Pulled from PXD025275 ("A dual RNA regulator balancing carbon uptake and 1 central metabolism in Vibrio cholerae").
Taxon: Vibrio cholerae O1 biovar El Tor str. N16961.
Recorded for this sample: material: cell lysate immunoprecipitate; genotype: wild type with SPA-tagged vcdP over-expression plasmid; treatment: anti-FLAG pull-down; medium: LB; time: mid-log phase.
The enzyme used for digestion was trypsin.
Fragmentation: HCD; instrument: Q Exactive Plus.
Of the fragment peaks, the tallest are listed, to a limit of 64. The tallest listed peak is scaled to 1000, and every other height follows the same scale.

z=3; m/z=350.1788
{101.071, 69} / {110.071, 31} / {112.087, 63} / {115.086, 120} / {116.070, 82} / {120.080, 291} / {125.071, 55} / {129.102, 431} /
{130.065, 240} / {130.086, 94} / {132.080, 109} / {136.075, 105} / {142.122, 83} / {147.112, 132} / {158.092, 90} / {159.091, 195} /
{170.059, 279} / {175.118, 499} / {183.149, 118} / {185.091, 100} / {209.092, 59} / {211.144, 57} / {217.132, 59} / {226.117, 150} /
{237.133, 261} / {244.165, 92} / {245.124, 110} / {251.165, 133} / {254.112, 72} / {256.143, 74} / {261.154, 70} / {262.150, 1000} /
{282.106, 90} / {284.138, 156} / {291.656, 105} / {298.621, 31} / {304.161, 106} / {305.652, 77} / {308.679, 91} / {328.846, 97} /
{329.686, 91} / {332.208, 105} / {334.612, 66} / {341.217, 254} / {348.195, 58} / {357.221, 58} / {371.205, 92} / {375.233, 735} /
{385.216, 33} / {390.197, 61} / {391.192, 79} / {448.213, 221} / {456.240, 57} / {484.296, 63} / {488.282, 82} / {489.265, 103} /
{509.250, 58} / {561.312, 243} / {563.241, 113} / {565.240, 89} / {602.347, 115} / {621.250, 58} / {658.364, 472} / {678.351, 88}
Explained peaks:
y1+: 175.118
y2+: 262.150
y3+: 375.233
y4+: 561.312
y5+: 658.364
y5++: 329.686
y1-NH3+: 158.092
y2-NH3+: 245.124
y3-H2O+: 357.221
y6-NH3++: 385.216
precursor-CH4SO+++: 328.846
immonium R-NH3: 112.087
immonium W: 159.091
Ranked matches:
1. M[Oxidation]DKPWLSR 99%
Modified residues: oxidation on M1
Theoretical neutral mass: 1047.5172 Da
Error: -2.5 ppm
Matched intensity: 39%
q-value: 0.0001
From protein: Long-chain-fatty-acid--CoA ligase (VC_1985, Q9KQL3)
Species: Vibrio cholerae
Measured neutral mass: 1047.515 Da
Stretches of unproven order: M1-K3